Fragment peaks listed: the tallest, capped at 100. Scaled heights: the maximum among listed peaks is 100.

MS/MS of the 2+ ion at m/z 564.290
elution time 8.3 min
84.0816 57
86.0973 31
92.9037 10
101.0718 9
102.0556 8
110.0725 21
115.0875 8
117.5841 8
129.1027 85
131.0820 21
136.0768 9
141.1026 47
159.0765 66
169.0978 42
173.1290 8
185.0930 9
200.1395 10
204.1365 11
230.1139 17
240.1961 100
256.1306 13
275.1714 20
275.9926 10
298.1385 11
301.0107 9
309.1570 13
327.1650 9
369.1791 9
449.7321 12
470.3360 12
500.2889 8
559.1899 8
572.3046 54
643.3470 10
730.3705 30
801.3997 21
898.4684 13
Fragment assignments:
- y1-H2O, 129.1027
- b2, 159.0765
- imm(K-NH3), 84.0816
- y6, 572.3046
- y8, 730.3705
- y9, 801.3997
- a2, 131.0820
- y3, 275.1714
- b3, 230.1139
- y10, 898.4684
- b4-H2O, 309.1570
- PAS internal, 256.1306
- y10(2+), 449.7321
- PAE internal, 298.1385
- y2, 204.1365
- y7, 643.3470
- b4, 327.1650
- APAE internal, 369.1791
- imm(E), 102.0556
Assignment: SAAPASAPAEAGK
Estimated probability: 0.99
Calculated monoisotopic mass: 1126.5619 Da; Matched intensity: 57%; Backbone bonds with an ion: 8 of 12; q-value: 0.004; Protein match: Putative Cytochrome c (NITMOv2_0731, A0A0K2G980); Protein positions: 170-182; Precursor neutral mass: 1126.565 Da; Residues the ladder does not order: S1-A2, P8-E10, G12-K13

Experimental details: The specimen is from Nitrospira moscoviensis. The sample: strain: M-1; genome: NZ_CP011801.1; material: cells; medium: NOB mineral salts medium with nitrite; setting: membrane bioreactor, steady state; extract: membrane protein fraction (DDM solubilised). Protease for the digest: chymotrypsin. Analysis was carried out on Q Exactive.